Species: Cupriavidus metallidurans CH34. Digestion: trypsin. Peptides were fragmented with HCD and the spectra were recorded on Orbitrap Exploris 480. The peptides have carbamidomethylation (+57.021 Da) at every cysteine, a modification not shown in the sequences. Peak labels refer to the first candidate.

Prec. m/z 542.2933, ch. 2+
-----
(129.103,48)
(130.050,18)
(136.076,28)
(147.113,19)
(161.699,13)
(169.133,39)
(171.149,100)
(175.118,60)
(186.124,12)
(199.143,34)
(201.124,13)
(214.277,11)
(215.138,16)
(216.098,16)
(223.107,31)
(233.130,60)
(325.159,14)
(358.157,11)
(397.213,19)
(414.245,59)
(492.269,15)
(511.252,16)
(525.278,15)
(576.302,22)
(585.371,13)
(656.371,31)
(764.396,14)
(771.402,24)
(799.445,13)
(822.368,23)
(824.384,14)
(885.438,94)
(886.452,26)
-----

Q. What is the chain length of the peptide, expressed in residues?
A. 10 residues.

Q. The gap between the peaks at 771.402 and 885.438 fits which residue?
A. Observed 114.036, residue mass 114.043, matched to asparagine (N).

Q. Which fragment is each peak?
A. y1 +R at 175.118, y4 +PAA at 414.245, y6 +LE at 656.371, y7 +D at 771.402, y8 +N at 885.438, b2 +VV at 199.143, y5-H2O at 525.278, a2 at 171.149, int. DLE at 358.157

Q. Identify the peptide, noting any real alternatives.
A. VVNDLEPAAR (prob. 99%)

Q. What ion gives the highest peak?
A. m/z: 171.149 | Ion: a2 | Description: the first 2 residues (VV), charge 1+, minus CO

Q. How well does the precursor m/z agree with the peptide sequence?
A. m/z (calc) = 542.2933; error = 0.0 ppm.